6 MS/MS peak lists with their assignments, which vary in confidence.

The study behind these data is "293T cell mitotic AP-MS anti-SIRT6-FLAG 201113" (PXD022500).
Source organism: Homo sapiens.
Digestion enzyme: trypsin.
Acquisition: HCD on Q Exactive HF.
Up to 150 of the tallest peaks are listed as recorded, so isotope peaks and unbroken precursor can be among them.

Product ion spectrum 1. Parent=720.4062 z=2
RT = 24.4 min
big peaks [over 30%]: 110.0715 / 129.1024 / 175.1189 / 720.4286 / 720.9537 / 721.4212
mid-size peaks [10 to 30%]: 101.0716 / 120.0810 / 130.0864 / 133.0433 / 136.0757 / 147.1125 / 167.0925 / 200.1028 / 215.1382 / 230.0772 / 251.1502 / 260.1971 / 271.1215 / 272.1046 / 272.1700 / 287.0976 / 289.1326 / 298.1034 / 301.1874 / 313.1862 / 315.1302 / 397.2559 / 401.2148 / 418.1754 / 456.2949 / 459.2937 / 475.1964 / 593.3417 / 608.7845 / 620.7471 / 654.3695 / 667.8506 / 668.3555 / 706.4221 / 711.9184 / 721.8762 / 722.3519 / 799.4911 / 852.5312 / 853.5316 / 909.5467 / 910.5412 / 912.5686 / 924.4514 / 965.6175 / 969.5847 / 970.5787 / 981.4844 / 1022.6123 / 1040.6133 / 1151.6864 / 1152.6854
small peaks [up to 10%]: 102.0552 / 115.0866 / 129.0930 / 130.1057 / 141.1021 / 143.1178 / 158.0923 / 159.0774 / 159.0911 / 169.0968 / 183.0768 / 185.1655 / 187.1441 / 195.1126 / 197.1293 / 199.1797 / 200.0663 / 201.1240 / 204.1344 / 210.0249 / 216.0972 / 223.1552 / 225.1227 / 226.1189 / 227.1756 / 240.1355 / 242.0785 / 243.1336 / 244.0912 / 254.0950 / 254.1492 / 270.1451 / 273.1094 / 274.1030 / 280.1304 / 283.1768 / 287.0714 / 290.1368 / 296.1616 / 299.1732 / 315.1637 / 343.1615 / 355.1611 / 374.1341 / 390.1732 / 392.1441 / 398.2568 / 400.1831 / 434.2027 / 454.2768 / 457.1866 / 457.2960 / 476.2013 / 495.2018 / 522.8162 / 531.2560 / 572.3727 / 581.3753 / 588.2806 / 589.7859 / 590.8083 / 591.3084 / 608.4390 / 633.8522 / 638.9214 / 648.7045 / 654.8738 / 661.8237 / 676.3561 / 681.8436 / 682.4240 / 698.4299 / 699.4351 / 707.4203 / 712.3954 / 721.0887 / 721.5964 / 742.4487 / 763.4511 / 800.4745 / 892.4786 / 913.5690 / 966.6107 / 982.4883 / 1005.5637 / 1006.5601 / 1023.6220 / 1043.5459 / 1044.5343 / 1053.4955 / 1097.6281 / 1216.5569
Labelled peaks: y1 147.1125, y2 260.1971, y3 397.2559, y5 581.3753, y6 682.4240, y8 852.5312, y9 965.6175, y10 1151.6864, b2 289.1326, b3 475.1964, b4 588.2806, b9 1043.5459, b10 2+ 590.8083, y1-H2O 129.1024, y1-NH3 130.0864, b2-H2O 271.1215, b2-NH3 272.1046, b3-H2O 457.1866, a1 133.0433, Imm-H 110.0715, y1-H2O isotope 130.1057, b2-NH3 isotope 273.1094, b2 isotope 290.1368, y3 isotope 398.2568, b3 isotope 476.2013, b10 2+ isotope 591.3084, y8 isotope 853.5316, y10 isotope 1152.6854
Assignment: C[Carbamidomethyl]KE[Carbamidomethyl]LGITALHIK
Est. probability: 75%
Runners-up: something unlisted, 25%

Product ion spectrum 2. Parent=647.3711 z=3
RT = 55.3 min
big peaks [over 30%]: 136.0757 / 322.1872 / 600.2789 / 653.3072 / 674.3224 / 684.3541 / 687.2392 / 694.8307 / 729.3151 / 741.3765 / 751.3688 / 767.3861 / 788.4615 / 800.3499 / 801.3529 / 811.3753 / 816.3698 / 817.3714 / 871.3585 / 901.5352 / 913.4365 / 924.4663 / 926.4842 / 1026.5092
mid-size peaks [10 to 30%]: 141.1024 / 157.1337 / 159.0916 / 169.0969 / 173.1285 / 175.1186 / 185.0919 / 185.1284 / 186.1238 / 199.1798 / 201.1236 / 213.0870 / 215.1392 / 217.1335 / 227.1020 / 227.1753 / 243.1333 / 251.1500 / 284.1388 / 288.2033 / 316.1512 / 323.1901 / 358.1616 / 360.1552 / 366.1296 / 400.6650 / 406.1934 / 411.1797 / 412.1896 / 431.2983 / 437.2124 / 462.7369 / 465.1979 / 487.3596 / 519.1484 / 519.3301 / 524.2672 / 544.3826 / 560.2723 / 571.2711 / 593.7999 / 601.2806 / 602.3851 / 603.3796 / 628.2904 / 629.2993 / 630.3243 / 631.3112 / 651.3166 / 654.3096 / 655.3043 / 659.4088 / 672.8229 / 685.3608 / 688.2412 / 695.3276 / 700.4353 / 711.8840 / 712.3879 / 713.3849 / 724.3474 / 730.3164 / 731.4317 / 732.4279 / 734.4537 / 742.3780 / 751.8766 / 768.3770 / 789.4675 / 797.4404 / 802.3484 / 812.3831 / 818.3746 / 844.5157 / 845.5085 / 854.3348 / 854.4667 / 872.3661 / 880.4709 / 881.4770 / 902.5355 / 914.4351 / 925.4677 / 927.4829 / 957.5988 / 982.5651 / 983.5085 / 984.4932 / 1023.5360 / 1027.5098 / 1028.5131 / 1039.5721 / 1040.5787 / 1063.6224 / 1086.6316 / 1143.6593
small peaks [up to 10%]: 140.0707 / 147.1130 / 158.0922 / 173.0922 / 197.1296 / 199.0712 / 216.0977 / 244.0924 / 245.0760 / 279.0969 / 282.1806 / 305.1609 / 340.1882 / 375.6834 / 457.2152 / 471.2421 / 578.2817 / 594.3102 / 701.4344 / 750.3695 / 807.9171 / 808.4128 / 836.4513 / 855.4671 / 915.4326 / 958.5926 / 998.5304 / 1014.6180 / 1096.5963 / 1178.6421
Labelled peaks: y1 147.1130, y3 431.2983, y4 544.3826, y5 659.4088, y7 901.5352, y8 1014.6180, y9 1143.6593, b3 2+ 173.0922, b5 571.2711, b6 684.3541, b7 797.4404, b8 926.4842, b9 1039.5721, b6 isotope 685.3608, y7 isotope 902.5355, b8 isotope 927.4829, b9 isotope 1040.5787
Assignment: KESPELLELIEDLK[Carbamidomethyl]VK
Est. probability: 30%
Runners-up: KESPELLELIEDLKVK[Carbamidomethyl], 5%; something unlisted, 65%
The fragments leave the site open.

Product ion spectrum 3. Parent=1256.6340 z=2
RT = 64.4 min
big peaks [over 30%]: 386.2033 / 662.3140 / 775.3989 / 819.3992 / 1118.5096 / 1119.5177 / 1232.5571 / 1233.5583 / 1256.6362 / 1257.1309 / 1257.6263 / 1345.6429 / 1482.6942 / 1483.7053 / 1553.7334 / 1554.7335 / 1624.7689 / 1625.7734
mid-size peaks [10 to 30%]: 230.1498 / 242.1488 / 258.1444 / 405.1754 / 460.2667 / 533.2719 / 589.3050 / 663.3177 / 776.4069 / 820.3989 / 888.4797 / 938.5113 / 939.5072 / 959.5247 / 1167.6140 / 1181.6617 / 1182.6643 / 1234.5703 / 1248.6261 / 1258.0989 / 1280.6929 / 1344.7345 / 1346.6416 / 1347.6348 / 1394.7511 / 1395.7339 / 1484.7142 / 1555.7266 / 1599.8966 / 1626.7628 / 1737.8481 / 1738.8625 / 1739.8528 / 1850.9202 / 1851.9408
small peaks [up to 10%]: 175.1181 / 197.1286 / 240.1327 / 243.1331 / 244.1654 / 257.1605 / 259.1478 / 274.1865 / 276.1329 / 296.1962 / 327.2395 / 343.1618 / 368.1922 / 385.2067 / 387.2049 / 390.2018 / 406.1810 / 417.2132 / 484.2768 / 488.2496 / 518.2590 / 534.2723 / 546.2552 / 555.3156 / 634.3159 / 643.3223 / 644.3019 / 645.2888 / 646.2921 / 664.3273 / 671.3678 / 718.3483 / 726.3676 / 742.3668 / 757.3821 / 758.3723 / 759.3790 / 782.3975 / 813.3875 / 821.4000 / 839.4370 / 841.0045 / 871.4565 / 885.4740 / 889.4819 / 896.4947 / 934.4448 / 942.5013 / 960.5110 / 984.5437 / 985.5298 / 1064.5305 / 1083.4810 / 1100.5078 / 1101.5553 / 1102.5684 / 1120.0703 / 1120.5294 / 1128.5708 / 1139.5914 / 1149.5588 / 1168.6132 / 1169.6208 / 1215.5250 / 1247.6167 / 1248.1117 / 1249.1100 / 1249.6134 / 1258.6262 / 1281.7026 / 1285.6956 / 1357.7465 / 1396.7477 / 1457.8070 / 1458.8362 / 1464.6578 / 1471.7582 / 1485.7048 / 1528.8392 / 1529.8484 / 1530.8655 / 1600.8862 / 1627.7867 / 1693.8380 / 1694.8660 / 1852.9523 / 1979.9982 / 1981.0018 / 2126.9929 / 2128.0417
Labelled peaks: y1 175.1181, y2 274.1865, y3 460.2667, y4 589.3050, y5 718.3483, y6 819.3992, y9 1118.5096, y10 1232.5571, y11 1345.6429, y12 1482.6942, y13 1553.7334, y14 1624.7689, y15 1737.8481, y16 1850.9202, y17 1979.9982, b2 258.1444, b3 386.2033, b4 533.2719, b5 662.3140, b6 775.3989, b7 888.4797, b8 959.5247, b10 1167.6140, b11 1280.6929, b12 1394.7511, b15 1693.8380, y2-NH3 257.1605, y9-H2O 1100.5078, y10-NH3 1215.5250, b2-H2O 240.1327, b3-H2O 368.1922, b5-H2O 644.3019, b5-NH3 645.2888, b6-H2O 757.3821, b6-NH3 758.3723, b7-NH3 871.4565, b8-NH3 942.5013, a2 230.1498, a5 634.3159, parent-H2O 2+ 1247.6167, parent-NH3 2+ 1248.1117, LQ internal 242.1488, EL internal 243.1331, QF internal 276.1329, FEL internal 390.2018, QFE internal 405.1754, LQFE internal 518.2590, b2 isotope 259.1478, b3 isotope 387.2049, QFE internal isotope 406.1810, b4 isotope 534.2723, b5-NH3 isotope 646.2921, b5 isotope 663.3177, b5 2nd isotope 664.3273, b6-NH3 isotope 759.3790, b6 isotope 776.4069, y6 isotope 820.3989, y6 2nd isotope 821.4000, b7 isotope 889.4819, y9 isotope 1119.5177, y9 2nd isotope 1120.5294, b10 isotope 1168.6132, b10 2nd isotope 1169.6208, y10 isotope 1233.5583, y10 2nd isotope 1234.5703, b11 isotope 1281.7026, y11 isotope 1346.6416, y11 2nd isotope 1347.6348, y12 isotope 1483.7053, y12 2nd isotope 1484.7142, y12 3rd isotope 1485.7048, y13 isotope 1554.7335, y13 2nd isotope 1555.7266, y14 isotope 1625.7734, y14 2nd isotope 1626.7628, y15 isotope 1738.8625, y15 2nd isotope 1739.8528, y17 isotope 1981.0018
Assignment: [Carbamidomethyl]-SLQFELIAAHLNPSDTEEWVR
Est. probability: 60%
Runners-up: something unlisted, 40%

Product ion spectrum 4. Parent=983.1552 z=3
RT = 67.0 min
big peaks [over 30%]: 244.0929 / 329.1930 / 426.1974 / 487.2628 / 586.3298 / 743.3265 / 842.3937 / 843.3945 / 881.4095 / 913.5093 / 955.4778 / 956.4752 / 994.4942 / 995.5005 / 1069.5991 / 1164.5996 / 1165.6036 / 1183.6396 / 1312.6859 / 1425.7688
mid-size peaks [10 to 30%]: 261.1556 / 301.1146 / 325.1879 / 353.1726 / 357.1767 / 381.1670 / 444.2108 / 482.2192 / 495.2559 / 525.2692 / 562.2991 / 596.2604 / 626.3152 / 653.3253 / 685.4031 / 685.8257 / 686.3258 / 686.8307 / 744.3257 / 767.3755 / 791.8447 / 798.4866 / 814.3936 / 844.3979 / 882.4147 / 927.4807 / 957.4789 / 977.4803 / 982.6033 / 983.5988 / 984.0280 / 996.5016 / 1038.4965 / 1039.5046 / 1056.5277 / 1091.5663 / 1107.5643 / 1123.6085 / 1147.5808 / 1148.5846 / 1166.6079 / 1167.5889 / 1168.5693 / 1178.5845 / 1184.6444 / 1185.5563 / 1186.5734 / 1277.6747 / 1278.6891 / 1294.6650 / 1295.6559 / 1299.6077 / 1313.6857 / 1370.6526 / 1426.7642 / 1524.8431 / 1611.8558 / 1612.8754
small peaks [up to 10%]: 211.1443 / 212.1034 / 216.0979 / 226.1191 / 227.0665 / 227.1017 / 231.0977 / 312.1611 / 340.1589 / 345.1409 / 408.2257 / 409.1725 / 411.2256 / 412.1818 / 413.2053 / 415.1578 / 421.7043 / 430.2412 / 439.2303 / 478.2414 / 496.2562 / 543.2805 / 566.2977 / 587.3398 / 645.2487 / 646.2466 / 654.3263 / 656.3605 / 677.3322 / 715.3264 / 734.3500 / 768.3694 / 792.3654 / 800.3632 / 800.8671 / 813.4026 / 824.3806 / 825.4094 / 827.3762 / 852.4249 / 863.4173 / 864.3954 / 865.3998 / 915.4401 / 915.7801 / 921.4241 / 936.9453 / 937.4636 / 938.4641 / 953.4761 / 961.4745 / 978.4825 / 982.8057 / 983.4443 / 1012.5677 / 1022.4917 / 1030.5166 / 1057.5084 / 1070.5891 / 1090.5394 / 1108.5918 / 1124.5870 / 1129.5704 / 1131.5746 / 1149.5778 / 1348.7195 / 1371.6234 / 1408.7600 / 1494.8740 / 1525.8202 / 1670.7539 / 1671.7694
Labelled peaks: y2 261.1556, y3 408.2257, y4 495.2559, y5 566.2977, y6 653.3253, y7 767.3755, y8 881.4095, y9 994.4942, y10 1107.5643, y11 1164.5996, y12 1277.6747, y13 1348.7195, b2 381.1670, b3 482.2192, b4 596.2604, b5 743.3265, b6 842.3937, b6 2+ 421.7043, b7 955.4778, b7 2+ 478.2414, b8 1056.5277, b9 1185.5563, b10 1299.6077, b11 1370.6526, b11 2+ 685.8257, b13 2+ 800.3632, b14 1670.7539, b17 2+ 977.4803, y8-NH3 864.3954, y10-NH3 1090.5394, y11-NH3 1147.5808, y22-H2O 2+ 1167.5889, b6-H2O 824.3806, b7-H2O 937.4636, b7-NH3 938.4641, b13-NH3 2+ 791.8447, b14-NH3 2+ 827.3762, a2 353.1726, a5 715.3264, a6 814.3936, a7 927.4807, TN internal 216.0979, TE internal 231.0977, EN internal 244.0929, AND internal 301.1146, TEN internal 345.1409, DAIG internal 357.1767, NAND internal 415.1578, y4 isotope 496.2562, y6 isotope 654.3263, b11 2+ isotope 686.3258, b11 2+ 2nd isotope 686.8307, b5 isotope 744.3257, b13 2+ isotope 800.8671, b6 isotope 843.3945, b6 2nd isotope 844.3979, y8-NH3 isotope 865.3998, y8 isotope 882.4147, b7 isotope 956.4752, b7 2nd isotope 957.4789, y9 isotope 995.5005, y9 2nd isotope 996.5016, y11-NH3 isotope 1148.5846, y11-NH3 2nd isotope 1149.5778, y11 isotope 1165.6036, y11 2nd isotope 1166.6079, y12 isotope 1278.6891, b14 isotope 1671.7694
Assignment: H[Carbamidomethyl]WTNFVITENANDAIGILNNSASFNK
Est. probability: 55%
Runners-up: [Carbamidomethyl]-HWTNFVITENANDAIGILNNSASFNK, 15%; something unlisted, 30%
The fragments leave the site open.

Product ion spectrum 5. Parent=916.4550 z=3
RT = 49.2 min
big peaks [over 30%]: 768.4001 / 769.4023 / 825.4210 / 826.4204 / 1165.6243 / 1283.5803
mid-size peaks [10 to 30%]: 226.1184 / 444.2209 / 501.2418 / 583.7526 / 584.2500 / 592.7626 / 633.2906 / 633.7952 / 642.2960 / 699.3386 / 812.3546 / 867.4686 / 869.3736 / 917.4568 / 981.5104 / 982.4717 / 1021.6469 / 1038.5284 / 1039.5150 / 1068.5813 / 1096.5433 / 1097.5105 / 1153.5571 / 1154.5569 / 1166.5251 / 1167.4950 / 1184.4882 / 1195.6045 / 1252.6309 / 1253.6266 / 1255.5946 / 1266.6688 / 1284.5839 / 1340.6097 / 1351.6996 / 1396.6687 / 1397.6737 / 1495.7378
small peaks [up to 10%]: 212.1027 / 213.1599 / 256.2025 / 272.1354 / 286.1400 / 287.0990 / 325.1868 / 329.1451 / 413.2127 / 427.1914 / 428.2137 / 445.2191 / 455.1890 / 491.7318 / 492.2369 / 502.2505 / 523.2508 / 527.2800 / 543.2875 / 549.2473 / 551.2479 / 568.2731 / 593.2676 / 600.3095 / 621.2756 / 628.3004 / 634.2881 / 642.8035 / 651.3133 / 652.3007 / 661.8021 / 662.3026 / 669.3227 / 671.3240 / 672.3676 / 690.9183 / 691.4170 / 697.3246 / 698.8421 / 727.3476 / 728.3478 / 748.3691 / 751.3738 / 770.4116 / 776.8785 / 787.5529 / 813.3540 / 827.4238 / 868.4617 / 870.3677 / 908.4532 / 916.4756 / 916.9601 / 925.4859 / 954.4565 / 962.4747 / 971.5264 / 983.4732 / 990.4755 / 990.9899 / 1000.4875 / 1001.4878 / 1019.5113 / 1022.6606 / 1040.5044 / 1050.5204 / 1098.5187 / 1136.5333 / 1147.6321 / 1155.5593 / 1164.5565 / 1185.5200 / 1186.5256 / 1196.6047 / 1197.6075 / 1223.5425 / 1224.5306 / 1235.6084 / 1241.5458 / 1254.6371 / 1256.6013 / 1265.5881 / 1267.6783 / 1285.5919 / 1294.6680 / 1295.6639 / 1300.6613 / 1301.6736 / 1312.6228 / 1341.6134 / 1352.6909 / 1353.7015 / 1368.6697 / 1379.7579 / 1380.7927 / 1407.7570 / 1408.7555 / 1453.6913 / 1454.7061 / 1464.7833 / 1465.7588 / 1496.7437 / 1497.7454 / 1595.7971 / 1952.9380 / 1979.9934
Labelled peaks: y4 444.2209, y5 543.2875, y7 768.4001, y8 867.4686, y9 981.5104, y10 1153.5571, y11 1252.6309, y12 1351.6996, y13 1464.7833, b2 272.1354, b6 697.3246, b7 812.3546, b8 869.3736, b9 2+ 491.7318, b10 2+ 549.2473, b11 2+ 592.7626, b12 1283.5803, b12 2+ 642.2960, b13 1396.6687, b13 2+ 698.8421, b14 1495.7378, b14 2+ 748.3691, y4-NH3 427.1914, y7-NH3 751.3738, y10-NH3 1136.5333, y10-H2O 2+ 568.2731, y11-NH3 1235.6084, b11-NH3 1167.4950, b11-H2O 2+ 583.7526, b12-H2O 1265.5881, b12-H2O 2+ 633.2906, a12 1255.5946, a13 1368.6697, VI internal 213.1599, PQ internal 226.1184, DGI internal 286.1400, D[Carbamidomethyl]N internal 287.0990, VPQ internal 325.1868, QEA internal 329.1451, b9 2+ isotope 492.2369, b11-H2O 2+ isotope 584.2500, b11 2+ isotope 593.2676, b12-H2O 2+ isotope 633.7952, b12 2+ isotope 642.8035, b13 2+ isotope 699.3386, y7 isotope 769.4023, y7 2nd isotope 770.4116, b7 isotope 813.3540, y10 isotope 1154.5569, y10 2nd isotope 1155.5593, y11 isotope 1253.6266, y11 2nd isotope 1254.6371, a12 isotope 1256.6013, b12 isotope 1284.5839, b12 2nd isotope 1285.5919, b13 isotope 1397.6737, b14 isotope 1496.7437, b14 2nd isotope 1497.7454
Assignment: DRPQEADGIDSVIVVD[Carbamidomethyl]NVPQVGPDR
Est. probability: 65%
Runners-up: DRPQEADGIDSVIVVDNVPQVGPD[Carbamidomethyl]R, 5%; something unlisted, 30%
The fragments leave the site open.

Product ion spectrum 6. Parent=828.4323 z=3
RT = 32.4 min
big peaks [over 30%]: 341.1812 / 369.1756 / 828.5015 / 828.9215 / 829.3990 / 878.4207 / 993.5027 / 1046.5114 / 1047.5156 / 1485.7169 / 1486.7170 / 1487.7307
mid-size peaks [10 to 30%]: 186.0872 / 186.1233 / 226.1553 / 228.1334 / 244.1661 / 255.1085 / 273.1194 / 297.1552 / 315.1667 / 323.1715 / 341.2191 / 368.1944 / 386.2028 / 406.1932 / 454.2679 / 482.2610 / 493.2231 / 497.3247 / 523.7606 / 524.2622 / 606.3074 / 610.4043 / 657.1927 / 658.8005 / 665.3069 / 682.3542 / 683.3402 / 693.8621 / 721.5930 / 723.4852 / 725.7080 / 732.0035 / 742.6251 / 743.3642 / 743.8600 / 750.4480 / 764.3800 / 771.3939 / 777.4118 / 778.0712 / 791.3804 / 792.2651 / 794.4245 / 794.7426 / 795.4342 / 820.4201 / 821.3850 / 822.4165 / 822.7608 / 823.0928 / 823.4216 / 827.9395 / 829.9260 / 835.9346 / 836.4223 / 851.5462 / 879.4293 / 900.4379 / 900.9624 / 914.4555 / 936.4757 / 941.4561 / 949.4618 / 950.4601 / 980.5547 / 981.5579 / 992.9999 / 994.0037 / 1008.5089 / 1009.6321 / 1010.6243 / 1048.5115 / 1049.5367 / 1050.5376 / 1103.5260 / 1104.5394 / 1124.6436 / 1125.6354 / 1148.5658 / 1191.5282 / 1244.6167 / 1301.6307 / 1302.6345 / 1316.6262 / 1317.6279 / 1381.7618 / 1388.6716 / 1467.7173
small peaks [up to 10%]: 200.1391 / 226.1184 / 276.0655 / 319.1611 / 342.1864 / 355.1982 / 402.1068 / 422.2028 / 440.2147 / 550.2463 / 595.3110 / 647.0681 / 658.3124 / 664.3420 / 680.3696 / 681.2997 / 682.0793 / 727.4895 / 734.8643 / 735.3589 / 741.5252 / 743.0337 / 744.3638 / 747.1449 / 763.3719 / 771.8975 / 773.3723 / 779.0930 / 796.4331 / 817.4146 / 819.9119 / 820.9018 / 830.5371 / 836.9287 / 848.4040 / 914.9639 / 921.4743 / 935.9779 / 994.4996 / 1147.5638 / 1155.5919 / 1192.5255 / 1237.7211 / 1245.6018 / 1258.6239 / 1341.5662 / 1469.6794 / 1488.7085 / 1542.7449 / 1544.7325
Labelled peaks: y3 319.1611, y4 406.1932, y5 493.2231, y6 606.3074, y8 791.3804, y9 878.4207, y10 949.4618, y11 1046.5114, y11 2+ 523.7606, y12 1147.5638, y13 1244.6167, y14 1301.6307, y15 1388.6716, y16 1485.7169, y16 2+ 743.3642, y19 2+ 935.9779, y20 2+ 992.9999, y21 2+ 1049.5367, b2 186.0872, b3 273.1194, b4 386.2028, y8-H2O 773.3723, y16-H2O 1467.7173, b3-H2O 255.1085, b4-H2O 368.1944, b4-NH3 369.1756, b5-NH3 482.2610, b7-H2O 682.3542, b7-NH3 683.3402, b8-H2O 795.4342, b9-H2O 980.5547, b16-H2O 2+ 794.4245, parent-H2O 3+ 822.4165, IN-CO internal 200.1391, IN internal 228.1334, INS-H2O internal 297.1552, INS internal 315.1667, LIN internal 341.2191, PSGPT internal 440.2147, y11 2+ isotope 524.2622, y16 2+ isotope 743.8600, y16 2+ 2nd isotope 744.3638, b8-H2O isotope 796.4331, y9 isotope 879.4293, y19 2+ isotope 936.4757, y10 isotope 950.4601, b9-H2O isotope 981.5579, y20 2+ isotope 993.5027, y20 2+ 2nd isotope 994.0037, y20 2+ 3rd isotope 994.4996, y11 isotope 1047.5156, y11 2nd isotope 1048.5115, y12 isotope 1148.5658, y14 isotope 1302.6345, y16 isotope 1486.7170, y16 2nd isotope 1487.7307
Assignment: QGSLINSLK[Carbamidomethyl]PSGPTPASGQLSSGDK
Est. probability: 75%
Runners-up: something unlisted, 25%